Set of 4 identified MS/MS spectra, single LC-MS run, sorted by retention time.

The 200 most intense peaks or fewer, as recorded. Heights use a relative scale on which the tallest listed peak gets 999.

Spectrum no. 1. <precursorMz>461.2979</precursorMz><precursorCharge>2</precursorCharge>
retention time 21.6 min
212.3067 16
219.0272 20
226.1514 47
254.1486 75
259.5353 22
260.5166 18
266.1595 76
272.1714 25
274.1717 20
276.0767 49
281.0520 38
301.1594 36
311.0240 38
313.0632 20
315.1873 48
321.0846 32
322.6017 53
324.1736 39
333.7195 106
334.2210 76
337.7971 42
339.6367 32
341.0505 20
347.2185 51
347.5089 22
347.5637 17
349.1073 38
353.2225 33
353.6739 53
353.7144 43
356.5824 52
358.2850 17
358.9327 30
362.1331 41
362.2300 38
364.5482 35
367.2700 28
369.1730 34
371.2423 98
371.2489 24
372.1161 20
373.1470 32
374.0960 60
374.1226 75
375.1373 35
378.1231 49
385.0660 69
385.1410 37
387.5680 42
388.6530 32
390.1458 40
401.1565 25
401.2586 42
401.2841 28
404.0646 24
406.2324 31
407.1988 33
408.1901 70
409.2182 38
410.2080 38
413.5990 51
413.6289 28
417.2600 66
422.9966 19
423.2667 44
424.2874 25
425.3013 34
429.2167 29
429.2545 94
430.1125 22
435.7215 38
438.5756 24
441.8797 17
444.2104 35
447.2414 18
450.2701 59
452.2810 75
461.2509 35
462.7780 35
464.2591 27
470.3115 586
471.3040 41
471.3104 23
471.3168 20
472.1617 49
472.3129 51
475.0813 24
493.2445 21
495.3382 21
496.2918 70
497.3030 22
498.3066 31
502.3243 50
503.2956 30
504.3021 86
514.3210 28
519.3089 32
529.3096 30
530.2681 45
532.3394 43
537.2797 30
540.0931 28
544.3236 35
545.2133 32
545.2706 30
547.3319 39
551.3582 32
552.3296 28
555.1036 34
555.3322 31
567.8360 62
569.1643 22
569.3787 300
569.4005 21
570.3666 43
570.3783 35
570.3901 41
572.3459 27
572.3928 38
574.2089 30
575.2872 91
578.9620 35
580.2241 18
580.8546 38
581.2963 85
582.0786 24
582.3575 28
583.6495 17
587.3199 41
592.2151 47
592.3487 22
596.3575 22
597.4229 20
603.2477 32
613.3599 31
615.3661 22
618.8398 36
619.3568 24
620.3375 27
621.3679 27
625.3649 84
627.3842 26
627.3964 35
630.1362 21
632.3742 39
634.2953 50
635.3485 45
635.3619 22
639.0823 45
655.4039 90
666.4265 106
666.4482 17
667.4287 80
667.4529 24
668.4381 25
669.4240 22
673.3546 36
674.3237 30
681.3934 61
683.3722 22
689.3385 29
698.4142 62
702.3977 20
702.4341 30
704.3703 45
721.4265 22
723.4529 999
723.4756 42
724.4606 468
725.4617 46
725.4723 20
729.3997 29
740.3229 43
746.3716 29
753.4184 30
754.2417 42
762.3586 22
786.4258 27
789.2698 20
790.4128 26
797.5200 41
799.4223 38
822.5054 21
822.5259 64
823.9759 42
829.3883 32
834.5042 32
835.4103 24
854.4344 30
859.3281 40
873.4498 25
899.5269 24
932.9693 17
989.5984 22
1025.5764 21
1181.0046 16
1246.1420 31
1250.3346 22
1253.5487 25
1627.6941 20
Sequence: VVGPVVVPR
Confidence: very strong
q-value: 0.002 | Taxon: Mus musculus | Observed mass: 920.581 Da | Order not shown by the fragments: P8-R9
Fragment assignments: 272.1714 -> y(2), 371.2423 -> y(3), 470.3115 -> y(4), 569.3787 -> y(5), 666.4265 -> y(6), 333.7195 -> y(6) 2+, 723.4529 -> y(7), 362.2300 -> y(7) 2+, 822.5259 -> y(8), 353.2225 -> b(4), 452.2810 -> b(5), 551.3582 -> b(6), 353.7144 -> y(7)-NH3 2+, 254.1486 -> internal VGP, 334.2210 -> y(6) 2+ iso1, 471.3104 -> y(4) iso1, 471.3168 -> y(4) iso1, 570.3783 -> y(5) iso1, 667.4287 -> y(6) iso1, 668.4381 -> y(6) iso2, 724.4606 -> y(7) iso1, 725.4617 -> y(7) iso2

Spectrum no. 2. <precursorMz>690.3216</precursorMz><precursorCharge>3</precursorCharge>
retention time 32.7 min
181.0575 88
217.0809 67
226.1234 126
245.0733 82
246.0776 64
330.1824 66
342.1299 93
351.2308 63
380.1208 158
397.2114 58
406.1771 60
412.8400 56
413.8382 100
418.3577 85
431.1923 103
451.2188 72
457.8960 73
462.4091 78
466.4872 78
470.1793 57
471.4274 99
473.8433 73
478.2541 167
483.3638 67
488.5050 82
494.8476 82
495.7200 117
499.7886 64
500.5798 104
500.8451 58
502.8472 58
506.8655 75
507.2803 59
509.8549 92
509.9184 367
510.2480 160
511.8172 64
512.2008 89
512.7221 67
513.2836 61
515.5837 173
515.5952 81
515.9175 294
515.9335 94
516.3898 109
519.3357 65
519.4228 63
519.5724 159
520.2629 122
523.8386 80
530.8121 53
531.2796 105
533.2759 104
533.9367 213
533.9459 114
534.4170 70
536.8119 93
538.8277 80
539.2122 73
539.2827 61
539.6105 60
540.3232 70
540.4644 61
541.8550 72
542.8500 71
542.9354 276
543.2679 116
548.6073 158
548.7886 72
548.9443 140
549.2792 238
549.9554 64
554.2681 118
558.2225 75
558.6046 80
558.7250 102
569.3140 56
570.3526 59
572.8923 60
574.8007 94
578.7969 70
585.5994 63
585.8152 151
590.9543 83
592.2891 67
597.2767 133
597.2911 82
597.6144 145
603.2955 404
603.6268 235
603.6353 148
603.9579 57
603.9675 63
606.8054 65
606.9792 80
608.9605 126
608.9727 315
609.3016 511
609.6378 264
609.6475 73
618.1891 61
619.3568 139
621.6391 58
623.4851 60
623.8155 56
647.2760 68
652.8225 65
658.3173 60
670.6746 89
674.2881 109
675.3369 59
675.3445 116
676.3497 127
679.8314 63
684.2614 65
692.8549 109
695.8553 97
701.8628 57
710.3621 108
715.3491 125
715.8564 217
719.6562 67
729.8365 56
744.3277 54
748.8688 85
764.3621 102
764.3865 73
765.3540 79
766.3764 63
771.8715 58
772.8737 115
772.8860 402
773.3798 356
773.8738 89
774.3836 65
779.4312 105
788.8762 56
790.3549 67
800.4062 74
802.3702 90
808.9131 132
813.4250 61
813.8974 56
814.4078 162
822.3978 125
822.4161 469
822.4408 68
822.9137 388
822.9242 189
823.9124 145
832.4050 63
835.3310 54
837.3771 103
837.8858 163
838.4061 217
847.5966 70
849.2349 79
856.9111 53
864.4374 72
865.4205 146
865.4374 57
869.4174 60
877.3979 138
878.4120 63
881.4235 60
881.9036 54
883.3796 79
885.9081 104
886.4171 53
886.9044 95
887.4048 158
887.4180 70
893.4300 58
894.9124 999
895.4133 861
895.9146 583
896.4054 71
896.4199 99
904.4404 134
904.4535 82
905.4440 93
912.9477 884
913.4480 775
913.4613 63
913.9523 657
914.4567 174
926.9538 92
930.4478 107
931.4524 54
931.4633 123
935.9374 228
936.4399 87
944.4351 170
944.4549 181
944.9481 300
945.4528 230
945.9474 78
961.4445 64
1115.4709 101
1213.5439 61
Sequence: DEPQSQWDKVKDFANVY
Confidence: very strong
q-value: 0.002 | Taxon: Mus musculus | Observed mass: 2067.943 Da | Order not shown by the fragments: D1-E2, S5-Q6, W7-K9, K11-F13
Fragment assignments: 478.2541 -> y(8) 2+, 692.8549 -> y(11) 2+, 800.4062 -> y(13) 2+, 864.4374 -> y(14) 2+, 912.9477 -> y(15) 2+, 608.9727 -> y(15) 3+, 245.0733 -> b(2), 342.1299 -> b(3), 470.1793 -> b(4), 1213.5439 -> b(10), 802.3702 -> b(13) 2+, 837.8858 -> b(14) 2+, 894.9124 -> b(15) 2+, 944.4549 -> b(16) 2+, 838.4061 -> y(7)-H2O, 904.4404 -> y(15)-NH3 2+, 539.2122 -> b(5)-H2O, 885.9081 -> b(15)-H2O 2+, 935.9374 -> b(16)-NH3 2+, 217.0809 -> a(2), 609.3016 -> y(15) 3+ iso1, 609.6378 -> y(15) 3+ iso2, 886.4171 -> b(15)-H2O 2+ iso1, 895.4133 -> b(15) 2+ iso1, 895.9146 -> b(15) 2+ iso2, 896.4199 -> b(15) 2+ iso3, 913.4480 -> y(15) 2+ iso1, 913.9523 -> y(15) 2+ iso2, 914.4567 -> y(15) 2+ iso3, 936.4399 -> b(16)-NH3 2+ iso1, 944.9481 -> b(16) 2+ iso1, 945.4528 -> b(16) 2+ iso2, 945.9474 -> b(16) 2+ iso3

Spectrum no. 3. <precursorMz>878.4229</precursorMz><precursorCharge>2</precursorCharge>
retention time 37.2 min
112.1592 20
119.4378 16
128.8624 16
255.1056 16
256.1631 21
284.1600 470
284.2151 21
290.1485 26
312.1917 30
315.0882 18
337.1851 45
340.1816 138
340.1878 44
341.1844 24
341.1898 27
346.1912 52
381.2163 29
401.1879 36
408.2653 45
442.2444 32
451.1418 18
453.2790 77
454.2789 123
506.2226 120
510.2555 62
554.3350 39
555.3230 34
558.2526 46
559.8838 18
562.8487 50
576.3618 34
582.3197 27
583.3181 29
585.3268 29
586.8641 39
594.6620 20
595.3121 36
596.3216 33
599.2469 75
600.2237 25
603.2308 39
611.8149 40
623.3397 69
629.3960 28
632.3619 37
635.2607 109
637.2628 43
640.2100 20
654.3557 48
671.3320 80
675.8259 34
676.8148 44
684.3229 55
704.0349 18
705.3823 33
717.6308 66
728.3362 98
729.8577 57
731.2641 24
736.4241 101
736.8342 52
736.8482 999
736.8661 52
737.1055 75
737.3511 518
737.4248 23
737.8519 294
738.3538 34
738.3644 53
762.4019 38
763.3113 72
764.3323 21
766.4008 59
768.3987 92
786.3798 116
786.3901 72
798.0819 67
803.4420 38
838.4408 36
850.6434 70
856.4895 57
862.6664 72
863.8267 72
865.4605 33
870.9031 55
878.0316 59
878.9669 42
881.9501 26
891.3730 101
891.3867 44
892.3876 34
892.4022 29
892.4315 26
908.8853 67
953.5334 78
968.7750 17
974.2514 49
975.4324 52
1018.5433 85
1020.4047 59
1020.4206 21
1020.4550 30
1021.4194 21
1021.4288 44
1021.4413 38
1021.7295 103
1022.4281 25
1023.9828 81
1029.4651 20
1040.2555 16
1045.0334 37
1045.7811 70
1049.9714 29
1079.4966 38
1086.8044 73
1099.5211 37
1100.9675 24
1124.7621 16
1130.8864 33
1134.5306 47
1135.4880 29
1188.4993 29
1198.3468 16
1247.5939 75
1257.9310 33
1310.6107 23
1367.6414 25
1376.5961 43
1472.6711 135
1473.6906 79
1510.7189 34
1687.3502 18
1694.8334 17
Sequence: (+42.01)-AAVPELLEQQEEDRS
Confidence: very strong
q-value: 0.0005 | Taxon: Mus musculus | Observed mass: 1754.831 Da | Order not shown by the fragments: A1-A2, E12-S15
Fragment assignments: 506.2226 -> y(4), 635.2607 -> y(5), 763.3113 -> y(6), 891.3867 -> y(7), 1020.4047 -> y(8), 1472.6711 -> y(12), 736.8482 -> y(12) 2+, 786.3798 -> y(13) 2+, 284.1600 -> b(3), 381.2163 -> b(4), 510.2555 -> b(5), 623.3397 -> b(6), 736.4241 -> b(7), 865.4605 -> b(8), 558.2526 -> y(9)-H2O 2+, 728.3362 -> y(12)-NH3 2+, 256.1631 -> a(3), 340.1878 -> internal PEL, 737.3511 -> y(12) 2+ iso1, 737.8519 -> y(12) 2+ iso2, 738.3538 -> y(12) 2+ iso3, 892.3876 -> y(7) iso1

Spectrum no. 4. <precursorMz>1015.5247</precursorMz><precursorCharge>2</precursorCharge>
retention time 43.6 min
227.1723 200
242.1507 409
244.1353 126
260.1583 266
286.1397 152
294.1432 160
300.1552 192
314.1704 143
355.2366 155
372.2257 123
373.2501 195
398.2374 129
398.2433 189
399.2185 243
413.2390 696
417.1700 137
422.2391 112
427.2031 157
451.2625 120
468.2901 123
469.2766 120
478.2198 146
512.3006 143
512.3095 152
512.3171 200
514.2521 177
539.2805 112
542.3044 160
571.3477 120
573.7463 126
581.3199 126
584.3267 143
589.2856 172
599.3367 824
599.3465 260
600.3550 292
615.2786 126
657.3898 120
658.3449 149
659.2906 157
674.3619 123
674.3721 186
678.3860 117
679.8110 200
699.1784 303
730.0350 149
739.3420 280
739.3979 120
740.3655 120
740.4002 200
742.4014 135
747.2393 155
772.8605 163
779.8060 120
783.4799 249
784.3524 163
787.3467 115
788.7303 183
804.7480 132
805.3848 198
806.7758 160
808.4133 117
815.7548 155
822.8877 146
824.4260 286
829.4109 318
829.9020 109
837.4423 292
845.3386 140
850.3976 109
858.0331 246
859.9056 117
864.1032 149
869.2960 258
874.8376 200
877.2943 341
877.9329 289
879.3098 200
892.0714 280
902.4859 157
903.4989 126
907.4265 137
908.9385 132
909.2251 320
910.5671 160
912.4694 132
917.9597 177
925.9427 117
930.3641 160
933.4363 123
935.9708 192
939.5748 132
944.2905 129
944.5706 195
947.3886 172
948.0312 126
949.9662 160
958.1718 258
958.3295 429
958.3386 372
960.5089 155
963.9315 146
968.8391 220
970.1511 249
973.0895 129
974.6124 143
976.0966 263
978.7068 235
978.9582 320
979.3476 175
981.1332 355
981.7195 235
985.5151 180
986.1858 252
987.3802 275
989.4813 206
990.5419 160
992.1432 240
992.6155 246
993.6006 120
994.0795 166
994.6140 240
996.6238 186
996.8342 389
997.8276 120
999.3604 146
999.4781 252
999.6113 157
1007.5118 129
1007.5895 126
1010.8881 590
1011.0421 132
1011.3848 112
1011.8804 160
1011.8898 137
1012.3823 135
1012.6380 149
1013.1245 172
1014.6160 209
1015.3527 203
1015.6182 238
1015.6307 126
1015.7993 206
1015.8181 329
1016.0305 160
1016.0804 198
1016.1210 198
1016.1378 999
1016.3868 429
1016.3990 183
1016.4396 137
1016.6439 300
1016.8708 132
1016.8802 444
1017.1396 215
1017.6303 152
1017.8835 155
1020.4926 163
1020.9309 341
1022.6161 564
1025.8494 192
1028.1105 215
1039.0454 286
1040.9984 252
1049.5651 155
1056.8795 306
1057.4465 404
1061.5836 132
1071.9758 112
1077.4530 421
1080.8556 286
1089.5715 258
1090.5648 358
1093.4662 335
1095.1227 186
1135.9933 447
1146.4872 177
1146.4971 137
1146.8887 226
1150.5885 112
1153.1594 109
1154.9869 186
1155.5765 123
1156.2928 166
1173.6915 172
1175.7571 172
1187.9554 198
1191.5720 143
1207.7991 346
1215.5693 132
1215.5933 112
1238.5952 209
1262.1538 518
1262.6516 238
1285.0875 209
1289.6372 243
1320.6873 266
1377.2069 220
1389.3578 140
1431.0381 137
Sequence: IIDAVSPTDSESSAGNILQL
Confidence: strong
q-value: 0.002 | Taxon: Mus musculus | Observed mass: 2029.035 Da | Order not shown by the fragments: D3-A4, P7-D9, S13-A14, G15-I17, Q19-L20
Fragment assignments: 260.1583 -> y(2), 373.2501 -> y(3), 657.3898 -> y(6), 902.4859 -> y(9), 227.1723 -> b(2), 413.2390 -> b(4), 512.3171 -> b(5), 599.3367 -> b(6), 912.4694 -> b(9), 999.4781 -> b(10), 1215.5693 -> b(12), 242.1507 -> y(2)-H2O, 581.3199 -> b(6)-H2O, 678.3860 -> b(7)-H2O

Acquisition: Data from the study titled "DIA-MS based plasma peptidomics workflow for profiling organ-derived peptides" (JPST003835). In terms of species, the sample is from Mus musculus. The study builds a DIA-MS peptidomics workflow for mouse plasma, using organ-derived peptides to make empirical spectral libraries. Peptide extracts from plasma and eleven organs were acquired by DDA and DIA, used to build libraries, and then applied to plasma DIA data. A protease was not used on the sample before the peptides were measured. Note that the instrument was timsTOF HT.